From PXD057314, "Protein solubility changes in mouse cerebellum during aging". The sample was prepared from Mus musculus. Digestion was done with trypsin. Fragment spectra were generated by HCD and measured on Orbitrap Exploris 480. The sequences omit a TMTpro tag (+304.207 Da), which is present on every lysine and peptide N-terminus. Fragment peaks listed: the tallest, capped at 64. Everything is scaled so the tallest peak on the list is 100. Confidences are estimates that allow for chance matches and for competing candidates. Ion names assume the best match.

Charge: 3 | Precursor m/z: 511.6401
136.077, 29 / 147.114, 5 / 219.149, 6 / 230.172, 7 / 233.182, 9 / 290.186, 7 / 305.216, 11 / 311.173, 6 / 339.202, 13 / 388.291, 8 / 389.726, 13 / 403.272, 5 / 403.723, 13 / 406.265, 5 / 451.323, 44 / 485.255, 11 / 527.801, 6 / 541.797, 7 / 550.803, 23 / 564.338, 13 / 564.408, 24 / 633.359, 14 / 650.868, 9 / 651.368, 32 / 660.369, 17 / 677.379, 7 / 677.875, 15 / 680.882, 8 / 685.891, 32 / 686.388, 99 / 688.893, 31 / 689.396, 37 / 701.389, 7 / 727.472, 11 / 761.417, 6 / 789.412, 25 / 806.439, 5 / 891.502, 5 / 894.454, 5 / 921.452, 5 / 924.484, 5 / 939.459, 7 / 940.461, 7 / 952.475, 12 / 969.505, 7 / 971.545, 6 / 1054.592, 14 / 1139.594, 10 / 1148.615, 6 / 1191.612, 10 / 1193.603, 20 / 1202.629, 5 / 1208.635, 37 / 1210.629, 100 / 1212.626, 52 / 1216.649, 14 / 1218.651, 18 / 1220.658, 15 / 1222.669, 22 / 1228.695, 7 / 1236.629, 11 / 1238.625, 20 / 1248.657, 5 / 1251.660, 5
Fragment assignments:
* 451.323 = y1
* 564.408 = y2
* 727.472 = y3
* 971.545 = y5
* 406.265 = b1
* 339.202 = b3^2
* 806.439 = b4
* 403.723 = b4^2
* 969.505 = b5
* 485.255 = b5^2
* 541.797 = b6^2
* 660.369 = b3-17
* 789.412 = b4-17
* 952.475 = b5-17
* 136.077 = imm Y
* 305.216 = whole tag
Likeliest peptide: TRDEYIK
ID confidence: 99%
Alternative assignments: n/a
Mods: only the fixed ones
Precursor error: +8.4 ppm
Bonds covered: 6 of 6
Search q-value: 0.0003
Species: Mus musculus
Precursor neutral mass: 1531.898 Da
Stretches of unproven order: none